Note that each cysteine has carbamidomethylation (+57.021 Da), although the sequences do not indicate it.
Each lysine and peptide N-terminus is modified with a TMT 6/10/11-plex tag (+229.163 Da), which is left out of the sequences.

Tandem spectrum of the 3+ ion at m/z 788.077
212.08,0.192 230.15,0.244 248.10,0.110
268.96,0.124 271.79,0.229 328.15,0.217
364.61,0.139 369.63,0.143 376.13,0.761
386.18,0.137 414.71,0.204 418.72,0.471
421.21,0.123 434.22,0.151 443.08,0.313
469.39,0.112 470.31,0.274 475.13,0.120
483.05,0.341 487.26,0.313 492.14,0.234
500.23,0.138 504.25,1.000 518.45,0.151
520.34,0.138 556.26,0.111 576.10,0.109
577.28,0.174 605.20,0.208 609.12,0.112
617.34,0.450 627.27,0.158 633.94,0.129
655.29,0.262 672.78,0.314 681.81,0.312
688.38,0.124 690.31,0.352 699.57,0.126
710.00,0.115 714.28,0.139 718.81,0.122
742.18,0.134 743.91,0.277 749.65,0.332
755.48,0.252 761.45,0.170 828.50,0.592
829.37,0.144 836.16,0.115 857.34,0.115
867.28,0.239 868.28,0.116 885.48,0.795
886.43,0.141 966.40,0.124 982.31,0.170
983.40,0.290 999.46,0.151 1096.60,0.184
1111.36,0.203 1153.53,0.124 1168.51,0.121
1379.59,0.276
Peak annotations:
271.79 b(3)-H3PO4++
328.15 b(4)-H3PO4++
376.13 y(1)
386.18 b(1)
414.71 y(5)++
443.08 b(6)-H3PO4++ or y(6)++
487.26 y(2)-NH3
492.14 b(6)++ or b(7)-H3PO4++
500.23 y(7)++
504.25 y(2)
556.26 b(8)-H3PO4++
577.28 y(9)++
605.20 b(8)++
617.34 y(3)
633.94 b(9)++
655.29 b(4)-H3PO4
690.31 y(11)++ or b(11)-H3PO4++
718.81 b(12)-H3PO4++
828.50 y(5)
829.37 y(5) 13C
885.48 y(6)
886.43 y(6) 13C
966.40 b(6)-NH3
983.40 b(6)
999.46 y(7)
1096.60 y(8)
1153.53 y(9)
1168.51 b(9)-H3PO4
1379.59 y(11) or b(11)-H3PO4
Match: RSS[+79.9663]ITEPEGPNGPNIQK (moderate, 65%); RS[+79.9663]SITEPEGPNGPNIQK (very weak, 35%)
Protein: Apoptosis-stimulating of p53 protein 2 (TP53BP2, Q13625)
Protein positions: 735-751
Protein's organism: Homo sapiens
Measured neutral mass: 2361.209 Da

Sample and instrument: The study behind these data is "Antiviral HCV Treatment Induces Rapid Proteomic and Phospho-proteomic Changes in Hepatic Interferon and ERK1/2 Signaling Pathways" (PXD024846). Organism of origin: Homo sapiens. Lysates reduced, alkylated, methanol/chloroform precipitated, LysC/trypsin digested, TMT10plex labelled, pooled; Fe-NTA phosphopeptide enrichment; nanoLC C18 Orbitrap, SPS-MS3 (HCD) and a second HCD-MS2 ion-trap analysis. Recorded for this sample: material: liver biopsy; clinical group: chronic hepatitis C virus infection; treatment: before and after direct-acting antiviral therapy mixed in TMT plex. The mass spectrometer used for acquisition was Orbitrap Fusion. MS2 resolution: low (0.5 m/z tolerance).